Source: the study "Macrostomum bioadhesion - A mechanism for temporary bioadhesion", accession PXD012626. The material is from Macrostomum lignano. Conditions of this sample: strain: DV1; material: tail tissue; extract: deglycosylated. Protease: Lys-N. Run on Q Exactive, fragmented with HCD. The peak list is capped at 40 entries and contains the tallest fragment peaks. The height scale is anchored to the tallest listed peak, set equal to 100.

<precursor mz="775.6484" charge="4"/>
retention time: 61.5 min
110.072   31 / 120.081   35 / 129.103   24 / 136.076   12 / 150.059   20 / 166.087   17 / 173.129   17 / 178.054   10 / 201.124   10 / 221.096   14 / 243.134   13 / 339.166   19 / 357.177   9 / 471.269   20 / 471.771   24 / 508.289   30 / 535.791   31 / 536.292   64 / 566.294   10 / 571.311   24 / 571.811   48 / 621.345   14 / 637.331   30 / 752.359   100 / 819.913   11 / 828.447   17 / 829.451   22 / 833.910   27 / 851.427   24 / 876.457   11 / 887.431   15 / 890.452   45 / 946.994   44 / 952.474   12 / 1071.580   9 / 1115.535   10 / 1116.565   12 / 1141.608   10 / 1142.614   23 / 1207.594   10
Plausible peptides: {"KQIC(+57.02)EDILDVLDSHLIPSATVDESRVF": "90%"}
Mods: carbamidomethylation on C4
Formula: C135H219N35O46S
Calculated monoisotopic mass: 3098.5594 Da
Precursor mass error: +1.6 ppm
Share of listed intensity explained: 52%
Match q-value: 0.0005
Measured neutral mass: 3098.564 Da
Assigned peaks:
752.36  y6
890.45  b15++
946.99  b16++
120.08  F immonium
110.07  H immonium
637.33  y5
508.29  y4
833.91  b14++
851.43  y7
173.13  TV-CO internal
166.09  y1
887.43  b7
1116.57  b20-NH3++
952.47  y8
1115.54  b9
201.12  TV internal
1207.59  y11
357.18  PSAT internal